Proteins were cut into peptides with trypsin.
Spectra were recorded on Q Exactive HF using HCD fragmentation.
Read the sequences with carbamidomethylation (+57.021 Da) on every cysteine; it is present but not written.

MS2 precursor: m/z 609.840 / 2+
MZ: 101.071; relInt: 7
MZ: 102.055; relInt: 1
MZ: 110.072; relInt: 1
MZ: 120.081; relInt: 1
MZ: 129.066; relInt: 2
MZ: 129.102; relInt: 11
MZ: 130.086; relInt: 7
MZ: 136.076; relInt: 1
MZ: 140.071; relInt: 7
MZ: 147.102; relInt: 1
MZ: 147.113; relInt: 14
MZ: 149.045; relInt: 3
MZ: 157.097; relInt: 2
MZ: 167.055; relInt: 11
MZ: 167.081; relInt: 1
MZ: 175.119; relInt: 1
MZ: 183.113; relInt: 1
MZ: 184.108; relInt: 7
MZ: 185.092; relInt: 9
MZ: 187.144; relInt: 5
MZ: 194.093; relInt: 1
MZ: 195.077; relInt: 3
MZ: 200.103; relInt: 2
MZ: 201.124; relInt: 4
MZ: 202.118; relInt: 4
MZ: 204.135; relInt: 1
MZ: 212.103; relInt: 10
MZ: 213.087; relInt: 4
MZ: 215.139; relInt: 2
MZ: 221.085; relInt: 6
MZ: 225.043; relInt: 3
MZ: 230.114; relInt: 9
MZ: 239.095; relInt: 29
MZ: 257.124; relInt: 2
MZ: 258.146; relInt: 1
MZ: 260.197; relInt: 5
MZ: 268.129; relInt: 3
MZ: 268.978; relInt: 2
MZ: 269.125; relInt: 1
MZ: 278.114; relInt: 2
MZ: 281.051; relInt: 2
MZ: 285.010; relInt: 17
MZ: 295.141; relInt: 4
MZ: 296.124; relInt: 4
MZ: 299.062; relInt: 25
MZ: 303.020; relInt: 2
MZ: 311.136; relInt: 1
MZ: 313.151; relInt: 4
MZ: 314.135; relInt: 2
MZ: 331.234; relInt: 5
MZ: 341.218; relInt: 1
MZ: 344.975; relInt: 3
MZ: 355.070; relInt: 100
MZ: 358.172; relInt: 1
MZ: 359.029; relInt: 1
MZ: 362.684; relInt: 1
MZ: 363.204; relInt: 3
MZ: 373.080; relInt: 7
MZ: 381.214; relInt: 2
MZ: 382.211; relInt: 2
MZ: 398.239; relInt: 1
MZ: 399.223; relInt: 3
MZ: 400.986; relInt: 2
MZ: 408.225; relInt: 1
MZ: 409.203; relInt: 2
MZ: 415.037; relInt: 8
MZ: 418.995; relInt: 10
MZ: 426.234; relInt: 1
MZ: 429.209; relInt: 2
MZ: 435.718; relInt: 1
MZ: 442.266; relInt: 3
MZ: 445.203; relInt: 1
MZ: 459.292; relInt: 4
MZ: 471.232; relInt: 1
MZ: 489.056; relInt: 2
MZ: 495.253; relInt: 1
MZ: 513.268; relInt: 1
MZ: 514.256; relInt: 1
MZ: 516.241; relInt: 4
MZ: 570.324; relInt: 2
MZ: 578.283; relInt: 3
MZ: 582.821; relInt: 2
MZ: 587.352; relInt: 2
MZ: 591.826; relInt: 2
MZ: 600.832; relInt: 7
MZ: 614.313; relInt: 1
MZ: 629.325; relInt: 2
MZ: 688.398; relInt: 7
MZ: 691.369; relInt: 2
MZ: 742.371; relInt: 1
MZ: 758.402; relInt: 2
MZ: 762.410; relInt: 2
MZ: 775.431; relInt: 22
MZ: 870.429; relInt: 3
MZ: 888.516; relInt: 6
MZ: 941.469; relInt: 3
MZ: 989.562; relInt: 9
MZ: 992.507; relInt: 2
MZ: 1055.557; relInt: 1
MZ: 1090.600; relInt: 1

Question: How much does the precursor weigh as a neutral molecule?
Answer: Neutral mass: 1217.665 Da; formula: (m/z − 1.00728) × 2.

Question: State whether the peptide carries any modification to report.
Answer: The answer is no.

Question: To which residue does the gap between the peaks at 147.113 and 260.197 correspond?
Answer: Gap 113.084: leucine or isoleucine (L/I), residue mass 113.084.

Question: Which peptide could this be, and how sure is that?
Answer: QTTLSTQQAIK
Posterior probability: 99%
Not ruled out: none in contention

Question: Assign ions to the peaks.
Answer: 101.071 a1; 129.102 y1-H2O; 130.086 y1-NH3; 147.113 y1; 202.118 a2; 212.103 b2-H2O; 213.087 b2-NH3; 230.114 b2; 260.197 y2; 313.151 b3-H2O; 314.135 b3-NH3; 331.234 y3; 358.172 internal-TQQ; 426.234 b4-H2O; 429.209 internal-TQQA; 442.266 y4-NH3; 445.203 internal-STQQ; 459.292 y4; 513.268 b5-H2O; 514.256 b5-NH3; 570.324 y5-NH3; 587.352 y5; 600.832 precursor-H2O++; 614.313 b6-H2O; 688.398 y6; 742.371 b7-H2O; 758.402 y7-NH3; 775.431 y7; 870.429 b8-H2O; 888.516 y8; 941.469 b9-H2O; 989.562 y9; 1090.600 y10

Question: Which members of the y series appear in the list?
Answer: y1, y2, y3, y4, y5, y6, y7, y8, y9 and y10.

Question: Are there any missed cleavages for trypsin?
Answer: None present.

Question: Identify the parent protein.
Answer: PGG domain-containing protein (CHLRE_12g543500v5, A8IY23), residues 54 to 64.

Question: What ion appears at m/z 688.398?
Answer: That peak, m/z 688.398, is y6: the last 6 residues (TQQAIK), charge 1+.